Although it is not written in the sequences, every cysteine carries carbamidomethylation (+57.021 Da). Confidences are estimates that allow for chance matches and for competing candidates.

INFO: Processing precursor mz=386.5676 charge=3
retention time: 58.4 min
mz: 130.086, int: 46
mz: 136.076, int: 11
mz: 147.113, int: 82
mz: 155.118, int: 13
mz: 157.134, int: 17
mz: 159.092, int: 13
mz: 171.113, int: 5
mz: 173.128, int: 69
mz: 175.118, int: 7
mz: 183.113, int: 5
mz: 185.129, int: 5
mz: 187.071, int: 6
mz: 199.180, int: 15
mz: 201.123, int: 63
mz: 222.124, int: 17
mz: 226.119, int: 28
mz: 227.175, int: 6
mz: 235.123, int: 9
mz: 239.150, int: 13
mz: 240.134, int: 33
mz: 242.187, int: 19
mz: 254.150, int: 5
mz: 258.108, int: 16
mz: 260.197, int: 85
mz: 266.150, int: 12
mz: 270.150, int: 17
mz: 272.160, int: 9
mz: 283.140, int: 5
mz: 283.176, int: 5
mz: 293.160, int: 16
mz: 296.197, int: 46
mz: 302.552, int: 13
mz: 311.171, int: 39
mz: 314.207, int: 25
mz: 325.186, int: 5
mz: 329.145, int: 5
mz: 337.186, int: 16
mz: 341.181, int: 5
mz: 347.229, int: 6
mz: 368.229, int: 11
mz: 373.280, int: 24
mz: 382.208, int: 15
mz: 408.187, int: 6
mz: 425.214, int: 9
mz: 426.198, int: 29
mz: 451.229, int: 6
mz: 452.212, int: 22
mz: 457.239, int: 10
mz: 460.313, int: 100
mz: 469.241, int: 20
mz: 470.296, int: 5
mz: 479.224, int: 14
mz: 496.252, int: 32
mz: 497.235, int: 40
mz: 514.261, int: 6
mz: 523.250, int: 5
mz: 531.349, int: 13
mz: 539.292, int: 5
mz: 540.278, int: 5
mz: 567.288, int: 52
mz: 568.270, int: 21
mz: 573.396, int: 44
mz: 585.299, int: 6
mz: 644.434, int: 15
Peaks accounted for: 460.31 (y4) | 260.20 (y2) | 147.11 (y1) | 173.13 (int(LS-CO)) | 201.12 (int(LS)) | 567.29 (b6-H2O) | 130.09 (y1-NH3) | 573.40 (y5) | 497.24 (b5-NH3) | 311.17 (b3-NH3) | 240.13 (b2-NH3) | 496.25 (b5-H2O) | 426.20 (b4-NH3) | 314.21 (y6-NH3(2+)) | 373.28 (y3) | 568.27 (b6-NH3) | 242.19 (y2-H2O) | 157.13 (int(AL-CO)) | 258.11 (int(ADA)) | 644.43 (y6) | 199.18 (int(LL-CO)) | 239.15 (b2-H2O) | 425.21 (b4-H2O) | 272.16 (int(ALS)) | 514.26 (b5) | 187.07 (int(AD)) | 585.30 (b6) | 227.18 (int(LL)) | 185.13 (int(AL)) | 329.15 (int(ADAA)) | 183.11 (int(LS-H2O)) | 254.15 (int(ALS-H2O)) | 341.18 (b7-NH3(2+))
Possible sequences:
- QKADAALSLLK, probability 0.99
Modifications: none; Calculated monoisotopic mass: 1156.6816 Da; Precursor error: -0.5 ppm; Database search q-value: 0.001

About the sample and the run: Taxon: Cajanus cajan. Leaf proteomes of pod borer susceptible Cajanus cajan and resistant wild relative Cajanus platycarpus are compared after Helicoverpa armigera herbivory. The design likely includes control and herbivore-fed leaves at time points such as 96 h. Conditions of this sample: material: leaf. Digest: trypsin. The data come from Q Exactive HF.